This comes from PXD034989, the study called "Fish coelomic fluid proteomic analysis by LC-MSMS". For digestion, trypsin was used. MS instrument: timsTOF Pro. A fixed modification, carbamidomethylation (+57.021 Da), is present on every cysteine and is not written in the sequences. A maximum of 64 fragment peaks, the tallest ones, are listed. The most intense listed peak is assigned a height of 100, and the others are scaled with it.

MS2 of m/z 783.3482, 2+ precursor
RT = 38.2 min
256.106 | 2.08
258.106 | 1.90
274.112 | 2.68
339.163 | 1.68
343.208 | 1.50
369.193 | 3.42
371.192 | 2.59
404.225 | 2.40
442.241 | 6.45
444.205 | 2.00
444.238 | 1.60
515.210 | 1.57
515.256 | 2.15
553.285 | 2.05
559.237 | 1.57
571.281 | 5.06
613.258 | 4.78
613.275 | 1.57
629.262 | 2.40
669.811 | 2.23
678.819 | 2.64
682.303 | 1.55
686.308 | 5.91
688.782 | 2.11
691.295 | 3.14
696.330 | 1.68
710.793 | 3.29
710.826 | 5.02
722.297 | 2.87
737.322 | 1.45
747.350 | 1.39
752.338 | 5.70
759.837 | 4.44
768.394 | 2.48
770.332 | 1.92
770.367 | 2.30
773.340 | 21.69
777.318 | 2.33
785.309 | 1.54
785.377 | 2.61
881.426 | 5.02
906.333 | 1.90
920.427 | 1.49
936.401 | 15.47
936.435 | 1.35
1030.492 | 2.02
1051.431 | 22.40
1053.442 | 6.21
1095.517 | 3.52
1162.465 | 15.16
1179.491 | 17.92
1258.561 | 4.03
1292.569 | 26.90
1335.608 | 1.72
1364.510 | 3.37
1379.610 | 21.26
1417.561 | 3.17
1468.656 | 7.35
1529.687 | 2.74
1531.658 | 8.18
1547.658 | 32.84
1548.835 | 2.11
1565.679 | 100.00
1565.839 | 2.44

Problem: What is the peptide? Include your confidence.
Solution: {"WSIQDYSDEGTHK": "99%"}

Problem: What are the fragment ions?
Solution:
256.106  b2-H2O
369.193  b3-H2O
442.241  y4
444.205  int(SIQD)
515.256  b4
571.281  y5
613.258  b5-NH3
686.308  y6
773.340  y7
936.401  y8
1051.431  y9
1162.465  y10-NH3
1179.491  y10
1292.569  y11
1379.610  y12
1565.679  precursor

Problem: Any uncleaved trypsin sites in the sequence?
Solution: Missed cleavages: none.

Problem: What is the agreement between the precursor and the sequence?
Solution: The expected m/z is 783.3470, making the error +1.6 ppm.